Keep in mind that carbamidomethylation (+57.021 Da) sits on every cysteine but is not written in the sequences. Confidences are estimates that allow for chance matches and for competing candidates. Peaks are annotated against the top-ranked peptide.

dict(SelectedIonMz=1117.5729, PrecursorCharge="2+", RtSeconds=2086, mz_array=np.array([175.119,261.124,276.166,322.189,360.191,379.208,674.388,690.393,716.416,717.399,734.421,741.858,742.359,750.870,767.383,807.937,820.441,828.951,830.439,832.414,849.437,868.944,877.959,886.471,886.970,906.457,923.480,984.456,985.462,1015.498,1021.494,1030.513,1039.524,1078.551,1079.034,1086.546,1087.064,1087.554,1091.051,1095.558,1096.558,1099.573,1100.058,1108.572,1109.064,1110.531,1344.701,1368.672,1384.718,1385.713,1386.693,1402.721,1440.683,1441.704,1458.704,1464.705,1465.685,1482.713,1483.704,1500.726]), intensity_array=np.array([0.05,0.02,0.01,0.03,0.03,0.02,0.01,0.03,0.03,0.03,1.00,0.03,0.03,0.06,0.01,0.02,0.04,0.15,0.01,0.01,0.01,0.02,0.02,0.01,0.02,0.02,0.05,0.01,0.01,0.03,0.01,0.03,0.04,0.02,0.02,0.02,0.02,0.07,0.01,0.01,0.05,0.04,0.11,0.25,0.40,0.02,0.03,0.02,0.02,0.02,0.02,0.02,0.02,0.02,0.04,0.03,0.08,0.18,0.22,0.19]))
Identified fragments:
- y1, 175.119
- internal-PY, 261.124
- y2, 276.166
- internal-PYV, 360.191
- y6-H2O, 716.416
- y6-NH3, 717.399
- y6, 734.421
- b13-H2O++, 741.858
- b13-NH3++, 742.359
- b13++, 750.870
- y14-NH3++, 820.441
- y14++, 828.951
- y7-NH3, 832.414
- y7, 849.437
- y15-NH3++, 877.959
- y15++, 886.471
- y15++ 13C, 886.970
- b18-H2O++, 1021.494
- b18++, 1030.513
- p-H2O++, 1108.572
- p-NH3++, 1109.064
- y12, 1344.701
- b12-NH3, 1368.672
- b12, 1385.713
- b13-H2O, 1482.713
- b13-NH3, 1483.704
- b13, 1500.726
Ranking:
1. GYIEDRRPNANVDPYVVTR	highly likely
Modifications: none
Share of listed intensity explained: 75%
Cleavages seen: 7 of 18
Neutral mass: 2233.131 Da

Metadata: Taxonomy: Streptomyces peucetius subsp. caesius. Peptides were produced with trypsin as the protease. The measurements used Q Exactive HF as the mass spectrometer and HCD for fragmentation.